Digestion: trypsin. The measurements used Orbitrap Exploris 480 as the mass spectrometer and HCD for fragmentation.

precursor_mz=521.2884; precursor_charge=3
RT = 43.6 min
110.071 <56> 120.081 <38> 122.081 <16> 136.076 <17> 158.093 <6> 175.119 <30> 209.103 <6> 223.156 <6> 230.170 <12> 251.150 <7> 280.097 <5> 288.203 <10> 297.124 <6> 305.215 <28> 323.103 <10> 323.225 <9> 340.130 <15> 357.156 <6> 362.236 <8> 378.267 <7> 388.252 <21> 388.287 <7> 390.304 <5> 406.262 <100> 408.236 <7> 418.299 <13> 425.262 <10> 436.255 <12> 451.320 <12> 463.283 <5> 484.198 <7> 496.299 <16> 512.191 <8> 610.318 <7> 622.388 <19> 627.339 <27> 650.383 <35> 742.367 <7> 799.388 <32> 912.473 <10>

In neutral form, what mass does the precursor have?
1560.843 Da = 3 × (m/z − 1.00728).

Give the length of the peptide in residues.
11 residues in total.

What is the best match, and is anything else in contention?
[TMTpro]-TPFLGDMAHIR (confidence 99%)

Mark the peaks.
y1 at 175.119, y2 at 288.203, y3 at 425.262, y4 at 496.299, y5 at 627.339, y6 at 742.367, y7 at 799.388, y8 at 912.473, b1 at 406.262, b3 at 650.383, y1-NH3 at 158.093, y3-NH3 at 408.236, y5-NH3 at 610.318, a1 at 378.267, a3 at 622.388, internal-AH at 209.103, internal-HI-CO at 223.156, internal-HI at 251.150, immonium H at 110.071, immonium F at 120.081, tag ion at 305.215

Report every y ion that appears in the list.
y1, y2, y3, y4, y5, y6, y7 and y8.